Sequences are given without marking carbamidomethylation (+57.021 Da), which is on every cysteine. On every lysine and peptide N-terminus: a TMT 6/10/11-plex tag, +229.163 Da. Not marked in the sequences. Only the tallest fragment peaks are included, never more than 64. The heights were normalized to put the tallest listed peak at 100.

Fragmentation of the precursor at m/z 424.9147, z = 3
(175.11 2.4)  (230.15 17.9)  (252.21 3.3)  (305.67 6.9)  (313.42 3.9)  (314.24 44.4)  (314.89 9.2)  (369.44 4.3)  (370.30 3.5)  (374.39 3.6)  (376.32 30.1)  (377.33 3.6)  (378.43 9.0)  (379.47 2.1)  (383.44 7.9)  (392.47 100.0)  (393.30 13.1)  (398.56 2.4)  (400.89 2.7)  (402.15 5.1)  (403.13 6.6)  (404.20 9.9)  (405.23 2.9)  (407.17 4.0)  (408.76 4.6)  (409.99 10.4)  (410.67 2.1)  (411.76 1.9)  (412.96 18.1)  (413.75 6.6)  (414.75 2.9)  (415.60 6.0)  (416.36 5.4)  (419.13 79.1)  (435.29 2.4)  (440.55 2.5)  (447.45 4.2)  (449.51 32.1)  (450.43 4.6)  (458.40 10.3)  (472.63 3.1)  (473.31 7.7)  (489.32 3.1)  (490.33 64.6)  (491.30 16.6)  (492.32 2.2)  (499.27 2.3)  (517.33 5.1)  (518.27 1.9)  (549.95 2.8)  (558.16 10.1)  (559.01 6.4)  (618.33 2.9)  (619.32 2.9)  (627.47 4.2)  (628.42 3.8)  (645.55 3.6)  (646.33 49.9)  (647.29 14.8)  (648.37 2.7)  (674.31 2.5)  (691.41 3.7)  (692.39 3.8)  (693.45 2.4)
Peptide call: VSTEHNK, 98%
Modified residues: only the fixed ones; Elemental formula: C49[13C]8H95N13[15N]2O17; Monoisotopic mass: 1271.7239 Da; Precursor mass error: -1.3 ppm; Share of listed intensity explained: 63%; Bond coverage: 4 of 6; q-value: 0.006; Organism: Homo sapiens; Observed mass: 1271.722 Da; Residues the ladder does not order: V1-T3
Identified fragments: 376.32 -> y1+ | 490.33 -> y2+ | 627.47 -> y3+ | 314.24 -> y3++ | 517.33 -> b3+ | 646.33 -> b4+ | 392.47 -> b5++ | 449.51 -> b6++ | 489.32 -> a3+ | 419.13 -> prec-H2O+++ | 377.33 -> y1+ isotope | 491.30 -> y2+ isotope | 518.27 -> b3+ isotope | 647.29 -> b4+ isotope

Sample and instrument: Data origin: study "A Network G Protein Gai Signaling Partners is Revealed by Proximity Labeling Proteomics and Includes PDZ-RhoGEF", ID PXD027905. Biological source: Homo sapiens. Protease used: trypsin. Spectra were recorded on Orbitrap Fusion using CID fragmentation. Expect fragment mass errors of up to 0.5 m/z.